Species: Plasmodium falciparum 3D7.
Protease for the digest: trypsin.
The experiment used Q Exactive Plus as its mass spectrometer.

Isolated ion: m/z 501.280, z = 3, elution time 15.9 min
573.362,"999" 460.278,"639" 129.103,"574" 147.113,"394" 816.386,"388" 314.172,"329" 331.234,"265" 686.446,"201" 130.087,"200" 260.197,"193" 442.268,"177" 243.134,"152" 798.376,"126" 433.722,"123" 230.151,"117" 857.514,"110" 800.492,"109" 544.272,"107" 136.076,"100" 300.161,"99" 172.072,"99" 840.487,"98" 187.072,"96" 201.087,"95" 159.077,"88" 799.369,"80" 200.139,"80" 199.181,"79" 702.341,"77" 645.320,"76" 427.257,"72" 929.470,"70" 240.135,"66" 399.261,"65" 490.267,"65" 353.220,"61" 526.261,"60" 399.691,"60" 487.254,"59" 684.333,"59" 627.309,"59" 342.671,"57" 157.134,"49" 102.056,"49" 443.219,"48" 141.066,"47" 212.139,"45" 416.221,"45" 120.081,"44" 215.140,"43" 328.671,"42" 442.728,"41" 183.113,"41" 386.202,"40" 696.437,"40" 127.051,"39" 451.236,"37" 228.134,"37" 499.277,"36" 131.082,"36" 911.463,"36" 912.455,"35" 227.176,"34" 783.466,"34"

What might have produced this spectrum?
TKGEAGTGNIIEAIK, confident

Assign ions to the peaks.
102.056: imm(E), 129.103: y1-H2O, 130.087: y1-NH3, 131.082: GT-CO internal, 141.066: GT-H2O internal, 147.113: y1, 159.077: GT internal, 172.072: GN internal, 187.072: GE internal, 199.181: II-CO internal, 200.139: NI-CO internal, 201.087: EA internal, 212.139: b2-H2O, 215.140: IE-CO internal, 227.176: II internal, 228.134: NI internal, 230.151: b2, 243.134: IE internal, 260.197: y2, 314.172: IEA internal, 331.234: y3, 342.671: b8-H2O++, 386.202: KGEA internal, 399.691: b9-H2O++, 427.257: IIEA internal, 442.268: y4-H2O, 460.278: y4, 487.254: b5, 526.261: b6-H2O, 544.272: b6, 573.362: y5, 627.309: b7-H2O, 645.320: b7, 684.333: b8-H2O, 686.446: y6, 702.341: b8, 783.466: y7-NH3, 798.376: b9-H2O, 800.492: y7, 816.386: b9, 840.487: y8-NH3, 857.514: y8, 911.463: b10-H2O, 929.470: b10